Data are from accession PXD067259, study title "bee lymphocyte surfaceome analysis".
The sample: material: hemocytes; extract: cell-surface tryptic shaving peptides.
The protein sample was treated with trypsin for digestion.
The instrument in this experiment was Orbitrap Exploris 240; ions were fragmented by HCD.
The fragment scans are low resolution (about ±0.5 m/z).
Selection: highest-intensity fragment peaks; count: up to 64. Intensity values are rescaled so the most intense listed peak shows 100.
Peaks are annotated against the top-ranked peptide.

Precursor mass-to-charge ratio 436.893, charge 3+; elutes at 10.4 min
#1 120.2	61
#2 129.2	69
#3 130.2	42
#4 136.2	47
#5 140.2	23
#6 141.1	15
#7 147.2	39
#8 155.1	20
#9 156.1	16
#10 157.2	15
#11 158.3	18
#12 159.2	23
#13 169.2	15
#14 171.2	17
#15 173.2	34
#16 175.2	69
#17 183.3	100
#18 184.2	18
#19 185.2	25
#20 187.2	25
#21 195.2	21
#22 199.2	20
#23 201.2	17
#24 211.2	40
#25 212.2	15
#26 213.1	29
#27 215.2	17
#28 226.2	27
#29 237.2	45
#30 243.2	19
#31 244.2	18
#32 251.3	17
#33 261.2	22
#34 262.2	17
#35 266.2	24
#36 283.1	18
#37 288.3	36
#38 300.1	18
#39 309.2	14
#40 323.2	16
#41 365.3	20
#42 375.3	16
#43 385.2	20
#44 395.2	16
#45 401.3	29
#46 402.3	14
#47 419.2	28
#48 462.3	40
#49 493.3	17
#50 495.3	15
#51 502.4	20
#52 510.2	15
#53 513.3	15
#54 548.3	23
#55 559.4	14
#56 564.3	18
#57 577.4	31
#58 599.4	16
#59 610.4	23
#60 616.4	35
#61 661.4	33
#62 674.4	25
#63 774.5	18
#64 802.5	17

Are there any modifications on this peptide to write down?
None.

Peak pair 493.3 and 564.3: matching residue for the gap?
Observed difference: 71.0. Matching residue: alanine (A). Residue mass: 71.0.

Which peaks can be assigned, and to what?
y1 175.2; b3(2+) 183.3; b3 365.3; y3 375.3; y4 462.3; b4 493.3; b5 564.3; y5 577.4; y6 674.4

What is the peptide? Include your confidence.
NLHQAAPDSLSR (very strong)